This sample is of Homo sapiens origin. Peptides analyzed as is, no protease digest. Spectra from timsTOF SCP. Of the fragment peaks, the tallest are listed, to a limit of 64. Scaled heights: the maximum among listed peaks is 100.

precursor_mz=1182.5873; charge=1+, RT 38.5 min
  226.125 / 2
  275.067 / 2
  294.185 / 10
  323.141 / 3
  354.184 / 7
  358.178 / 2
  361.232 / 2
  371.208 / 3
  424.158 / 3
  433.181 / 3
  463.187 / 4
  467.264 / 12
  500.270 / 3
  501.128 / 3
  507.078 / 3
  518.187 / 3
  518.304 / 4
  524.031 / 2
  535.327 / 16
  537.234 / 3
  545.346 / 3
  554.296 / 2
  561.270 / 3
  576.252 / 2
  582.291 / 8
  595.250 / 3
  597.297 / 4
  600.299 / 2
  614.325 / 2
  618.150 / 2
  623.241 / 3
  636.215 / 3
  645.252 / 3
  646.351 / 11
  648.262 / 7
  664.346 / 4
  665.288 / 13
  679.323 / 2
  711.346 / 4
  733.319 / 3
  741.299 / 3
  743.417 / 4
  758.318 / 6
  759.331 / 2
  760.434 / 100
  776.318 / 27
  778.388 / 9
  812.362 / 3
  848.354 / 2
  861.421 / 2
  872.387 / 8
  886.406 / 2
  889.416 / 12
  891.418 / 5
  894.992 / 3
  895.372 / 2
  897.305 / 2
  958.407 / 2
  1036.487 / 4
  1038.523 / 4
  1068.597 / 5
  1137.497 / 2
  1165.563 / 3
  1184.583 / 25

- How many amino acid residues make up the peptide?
  Its length is 10 residues.

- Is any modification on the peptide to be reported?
  The answer is no.

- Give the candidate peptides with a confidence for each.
  GSYDPQQIFK, probability 0.99

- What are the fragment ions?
  y2 294.185 | int PQQ 354.184 | int SYDP 463.187 | int PQQI 467.264 | y4 535.327 | int PQQIF 614.325 | y5-NH3 646.351 | b6 648.262 | y6-NH3 743.417 | b7-H2O 758.318 | b7-H2O M+1 759.331 | y6 760.434 | b7 776.318 | a8 861.421 | b8-NH3 872.387 | b8 889.416 | b9 1036.487 | y8 1038.523 | prec-NH3 1165.563